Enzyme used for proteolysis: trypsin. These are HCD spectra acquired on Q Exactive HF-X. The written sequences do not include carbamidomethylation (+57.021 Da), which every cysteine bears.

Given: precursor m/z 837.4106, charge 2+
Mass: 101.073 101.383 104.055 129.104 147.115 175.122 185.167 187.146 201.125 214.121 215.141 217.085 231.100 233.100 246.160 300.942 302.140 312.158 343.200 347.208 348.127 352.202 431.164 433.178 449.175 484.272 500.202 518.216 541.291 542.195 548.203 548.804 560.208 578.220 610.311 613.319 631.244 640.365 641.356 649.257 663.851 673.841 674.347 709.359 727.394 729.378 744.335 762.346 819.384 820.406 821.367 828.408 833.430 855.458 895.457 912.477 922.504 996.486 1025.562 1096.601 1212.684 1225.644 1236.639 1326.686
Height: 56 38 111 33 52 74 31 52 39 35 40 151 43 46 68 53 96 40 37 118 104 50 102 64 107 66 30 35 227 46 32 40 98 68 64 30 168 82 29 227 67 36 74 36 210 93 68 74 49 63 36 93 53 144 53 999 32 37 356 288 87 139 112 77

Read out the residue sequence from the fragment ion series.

The precursor ion (m/z 837.4106, charge 2+) has a neutral mass of 1672.807 Da.

y ladder, read from the C-terminal end, beginning with water plus a proton (19.018):
y1 175.122: +156.104 = R
y2 246.160: +71.038 = A
y3 347.208: +101.048 = T
y4 484.272: +137.064 = H
y5 541.291: +57.019 = G
y6 640.365: +99.074 = V
y7 727.394: +87.029 = S
y8 855.458: +128.064 = Q
y9 912.477: +57.019 = G
y10 1025.562: +113.085 = L/I
y11 1096.601: +71.039 = A
y12 1225.644: +129.043 = E
y13 1326.686: +101.042 = T
Delta mass, final y ion to intact peptide (MH+): 347.13 = a gap of unknown composition

b series, N-terminal residue first, counted from a proton (1.007):
b2 217.085: +216.078 = a mass that would fit D + T, or E + S
b3 348.127: +131.042 = M
b4 449.175: +101.048 = T
b5 578.220: +129.045 = E
b6 649.257: +71.037 = A
b7 762.346: +113.089 = L/I

These singly charged ions give only part of the sequence: [216.078]MTEALGQSVGHTAR. Leu and Ile weigh the same, so both are written L.

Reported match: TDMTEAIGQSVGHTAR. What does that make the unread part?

Gap 216.078 -> TD (216.075)
Its calculated mass is 1672.784 Da, and the precursor gives 1672.807.

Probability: 99%
Fragment annotation:
m/z 101.073: imm Q
m/z 104.055: imm M
m/z 175.122: y1
m/z 217.085: b2
m/z 231.100: internal TE
m/z 233.100: internal MT
m/z 246.160: y2
m/z 302.140: internal TEA
m/z 347.208: y3
m/z 348.127: b3
m/z 431.164: b4-H2O
m/z 433.178: internal MTEA
m/z 449.175: b4
m/z 484.272: y4
m/z 541.291: y5
m/z 548.804: y11²⁺
m/z 560.208: b5-H2O
m/z 578.220: b5
m/z 631.244: b6-H2O
m/z 640.365: y6
m/z 649.257: b6
m/z 663.851: y13²⁺
m/z 727.394: y7
m/z 729.378: y14²⁺
m/z 744.335: b7-H2O
m/z 762.346: b7
m/z 828.408: p-H2O²⁺
m/z 855.458: y8
m/z 895.457: y9-NH3
m/z 912.477: y9
m/z 1025.562: y10
m/z 1096.601: y11
m/z 1225.644: y12
m/z 1326.686: y13